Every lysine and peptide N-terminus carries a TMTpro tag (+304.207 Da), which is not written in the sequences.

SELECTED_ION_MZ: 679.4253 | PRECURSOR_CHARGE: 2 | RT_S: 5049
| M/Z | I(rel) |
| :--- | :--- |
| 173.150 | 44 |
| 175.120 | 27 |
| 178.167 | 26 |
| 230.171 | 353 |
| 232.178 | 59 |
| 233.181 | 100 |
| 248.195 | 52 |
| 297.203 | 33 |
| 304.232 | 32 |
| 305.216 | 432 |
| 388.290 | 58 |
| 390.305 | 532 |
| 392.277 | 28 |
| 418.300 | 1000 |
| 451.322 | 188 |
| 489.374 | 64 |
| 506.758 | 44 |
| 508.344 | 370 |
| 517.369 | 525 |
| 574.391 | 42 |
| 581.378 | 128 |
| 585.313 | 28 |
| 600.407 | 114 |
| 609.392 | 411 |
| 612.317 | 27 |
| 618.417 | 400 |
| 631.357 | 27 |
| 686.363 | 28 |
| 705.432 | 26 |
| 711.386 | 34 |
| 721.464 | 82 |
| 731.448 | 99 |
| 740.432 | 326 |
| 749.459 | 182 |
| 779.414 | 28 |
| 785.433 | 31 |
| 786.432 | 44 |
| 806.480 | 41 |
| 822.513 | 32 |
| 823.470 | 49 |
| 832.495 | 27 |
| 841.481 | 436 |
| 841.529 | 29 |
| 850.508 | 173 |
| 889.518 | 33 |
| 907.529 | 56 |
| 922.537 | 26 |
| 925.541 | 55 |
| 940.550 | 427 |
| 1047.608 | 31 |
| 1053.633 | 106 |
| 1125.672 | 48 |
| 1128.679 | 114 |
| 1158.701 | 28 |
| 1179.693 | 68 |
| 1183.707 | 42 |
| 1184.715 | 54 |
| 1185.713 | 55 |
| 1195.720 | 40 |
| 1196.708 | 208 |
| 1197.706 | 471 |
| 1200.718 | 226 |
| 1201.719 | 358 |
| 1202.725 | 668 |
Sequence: IVTMTGK
Conf.: 0.99
Competing matches: none
Modified residues: only the fixed ones
Calculated mass: 1356.8296 Da
Bonds covered: 6 of 6
Protein: Erythrocyte membrane protein band 4.1 like 3 (Epb41l3, A0A5F8MPE1)
Protein positions: 589-595
Order not fixed by the main ion series: none
Peak identities:
- 305.216: tag ion
- 390.305: a1
- 418.300: b1
- 451.322: y1
- 489.374: a2
- 508.344: y2
- 517.369: b2
- 600.407: b3-H2O
- 609.392: y3
- 618.417: b3
- 721.464: a4
- 731.448: b4-H2O
- 740.432: y4
- 749.459: b4
- 822.513: a5
- 823.470: y5-H2O
- 832.495: b5-H2O
- 841.481: y5
- 850.508: b5
- 889.518: b6-H2O
- 907.529: b6
- 922.537: y6-H2O
- 940.550: y6

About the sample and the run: Material from Mus musculus was analysed. Tissue fractions separated on short gels, in-gel trypsin digestion, TMT 18-plex labelling, pooling, basic pH RP offline fractionation, then nano C18 RP LC-MS/MS (90 min) on Orbitrap Exploris 480 in data-dependent HCD mode. Conditions of this sample: run type: fraction series; material: cerebellum; fraction: 30. The protein sample was treated with trypsin for digestion. Fragment spectra were generated by HCD and measured on Orbitrap Exploris 480.